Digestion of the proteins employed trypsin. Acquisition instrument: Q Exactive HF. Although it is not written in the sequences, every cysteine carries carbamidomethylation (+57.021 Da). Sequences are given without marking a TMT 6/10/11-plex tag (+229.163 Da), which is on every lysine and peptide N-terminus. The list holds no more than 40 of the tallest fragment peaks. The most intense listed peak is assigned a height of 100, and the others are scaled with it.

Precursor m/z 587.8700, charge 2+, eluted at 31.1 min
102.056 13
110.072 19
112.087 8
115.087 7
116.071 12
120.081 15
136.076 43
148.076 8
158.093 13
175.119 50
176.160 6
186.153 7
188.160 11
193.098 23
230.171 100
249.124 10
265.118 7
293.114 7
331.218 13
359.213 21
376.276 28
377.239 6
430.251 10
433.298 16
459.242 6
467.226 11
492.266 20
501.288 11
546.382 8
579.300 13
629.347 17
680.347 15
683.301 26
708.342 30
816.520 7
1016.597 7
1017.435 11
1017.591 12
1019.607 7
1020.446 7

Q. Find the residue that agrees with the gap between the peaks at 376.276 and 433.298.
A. Between the peaks lies a gap of 57.022, matching glycine (G), for which the residue mass is 57.021.

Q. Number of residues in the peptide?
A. It has 7 residues.

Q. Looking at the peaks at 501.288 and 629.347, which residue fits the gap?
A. The observed gap, 128.059, agrees with the residue mass of glutamine (Q), 128.059.

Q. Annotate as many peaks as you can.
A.
| m/z | ion |
|---|---|
| 230.171 | whole tag |
| 376.276 | y1 |
| 359.213 | b1 |
| 629.347 | b4 |
| 433.298 | y2 |
| 102.056 | E immonium |
| 331.218 | a1 |
| 501.288 | b3 |
| 430.251 | b2 |
| 546.382 | y3 |
| 816.520 | y6 |

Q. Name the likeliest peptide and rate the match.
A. EAAQLGK
Match probability: 90%